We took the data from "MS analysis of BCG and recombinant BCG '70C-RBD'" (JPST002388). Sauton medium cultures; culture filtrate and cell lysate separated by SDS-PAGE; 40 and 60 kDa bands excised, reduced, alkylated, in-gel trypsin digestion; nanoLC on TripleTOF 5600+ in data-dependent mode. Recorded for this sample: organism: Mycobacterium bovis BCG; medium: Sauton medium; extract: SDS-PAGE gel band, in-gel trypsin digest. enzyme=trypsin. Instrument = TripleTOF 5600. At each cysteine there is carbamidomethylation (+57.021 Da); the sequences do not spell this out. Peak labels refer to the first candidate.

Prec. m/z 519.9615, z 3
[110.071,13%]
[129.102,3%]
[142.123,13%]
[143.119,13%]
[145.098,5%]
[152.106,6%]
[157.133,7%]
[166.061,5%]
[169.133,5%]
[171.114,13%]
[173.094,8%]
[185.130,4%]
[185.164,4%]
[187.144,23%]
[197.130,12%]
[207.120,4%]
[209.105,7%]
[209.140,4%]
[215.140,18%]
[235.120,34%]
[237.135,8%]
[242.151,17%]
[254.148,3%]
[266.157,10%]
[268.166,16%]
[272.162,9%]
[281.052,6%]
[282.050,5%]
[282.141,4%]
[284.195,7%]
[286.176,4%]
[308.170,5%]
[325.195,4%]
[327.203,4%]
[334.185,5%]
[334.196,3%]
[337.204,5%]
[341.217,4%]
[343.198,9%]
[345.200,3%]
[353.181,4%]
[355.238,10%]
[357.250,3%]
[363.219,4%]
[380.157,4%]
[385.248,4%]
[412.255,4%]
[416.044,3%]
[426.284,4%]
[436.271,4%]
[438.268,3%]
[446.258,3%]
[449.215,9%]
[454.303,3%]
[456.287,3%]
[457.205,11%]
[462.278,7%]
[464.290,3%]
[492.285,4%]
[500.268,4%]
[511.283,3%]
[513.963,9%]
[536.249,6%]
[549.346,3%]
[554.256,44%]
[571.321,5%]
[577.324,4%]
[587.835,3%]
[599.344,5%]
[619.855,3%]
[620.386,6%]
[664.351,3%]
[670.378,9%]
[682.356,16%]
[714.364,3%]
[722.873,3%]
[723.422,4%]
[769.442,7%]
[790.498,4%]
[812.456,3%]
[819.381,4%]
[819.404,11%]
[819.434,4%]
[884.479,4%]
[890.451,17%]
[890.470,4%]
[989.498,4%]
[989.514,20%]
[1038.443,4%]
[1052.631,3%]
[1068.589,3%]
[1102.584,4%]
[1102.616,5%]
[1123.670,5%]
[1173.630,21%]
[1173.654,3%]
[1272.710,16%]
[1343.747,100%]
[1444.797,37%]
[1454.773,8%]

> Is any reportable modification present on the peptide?
Nope.

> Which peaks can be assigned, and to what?
y4 = 457.205, y5 = 554.256, y6 = 682.356, y7 = 819.404, y8 = 890.451, y9 = 989.514, y10 = 1102.616, y11 = 1173.630, y12 = 1272.710, y13 = 1343.747, y14 = 1444.797, b2 = 215.140, b3 = 286.176, b4 = 385.248, b5 = 456.287, b12^2 = 619.855, y5-18 = 536.249, y6-18 = 664.351, b2-18 = 197.130, b3-18 = 268.166, b5-18 = 438.268, a2 = 187.144, a4 = 357.250, precursor-18^3 = 513.963, int(AV-28) = 143.119, int(TA-28) = 145.098, int(AI-28) = 157.133, int(AV) = 171.114, int(TA) = 173.094, int(AI) = 185.130, int(PH-28) = 207.120, int(AH) = 209.105, int(HV-28) = 209.140, int(PH) = 235.120, int(HV) = 237.135, int(AVA) = 242.151, int(TAV-18) = 254.148, int(TAV) = 272.162, int(VAI) = 284.195, int(VAH) = 308.170, int(PHV) = 334.185, int(AHK) = 337.204, int(TAVA) = 343.198, int(AVAI) = 355.238, int(HKP) = 363.219, int(VAHK) = 436.271, int(PHVD) = 449.215, int(KPHV) = 462.278, int(HKPH) = 500.268, immonium H = 110.071

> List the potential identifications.
LTAVAIVAHKPHVDS - 99%

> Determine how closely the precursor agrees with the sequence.
The calculated m/z comes out at 519.9631, for an error of -3.1 ppm.

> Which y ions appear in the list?
y4, y5, y6, y7, y8, y9, y10, y11, y12, y13 and y14.